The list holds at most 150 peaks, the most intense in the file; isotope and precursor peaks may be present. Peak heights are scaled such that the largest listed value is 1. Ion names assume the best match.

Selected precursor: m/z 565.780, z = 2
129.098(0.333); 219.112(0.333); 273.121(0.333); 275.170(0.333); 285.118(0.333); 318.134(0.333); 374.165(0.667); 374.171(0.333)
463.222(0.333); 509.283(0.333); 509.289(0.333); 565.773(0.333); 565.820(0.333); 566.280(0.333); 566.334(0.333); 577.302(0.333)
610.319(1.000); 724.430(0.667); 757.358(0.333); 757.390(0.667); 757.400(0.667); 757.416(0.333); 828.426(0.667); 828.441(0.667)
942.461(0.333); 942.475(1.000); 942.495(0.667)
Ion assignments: 275.170 [y2] | 285.118 [b3-H2O] | 374.165 [b4] | 463.222 [y8-NH3++] | 565.773 [p++] | 610.319 [y5] | 757.390 [y6] | 828.426 [y7] | 942.461 [y8]
Peptide: TSNAFTYAQK
How sure: confident
Elemental formula: C50H75N13O17
Calculated mass: 1129.5404 Da
Matched intensity: 37%
Source protein: Chlorophyll a-b binding protein, chloroplastic (Lhcb3, Q9ZSJ4)
Residues: 255-264
Organism: Chlamydomonas reinhardtii
Observed mass: 1129.545 Da
Residues whose order the peaks leave open: T1-S2, T6-A8, Q9-K10

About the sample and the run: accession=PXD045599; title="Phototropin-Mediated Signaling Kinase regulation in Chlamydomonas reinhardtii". The sample material stems from Chlamydomonas reinhardtii. Peptides were produced with trypsin as the protease. These spectra were measured on TripleTOF 5600.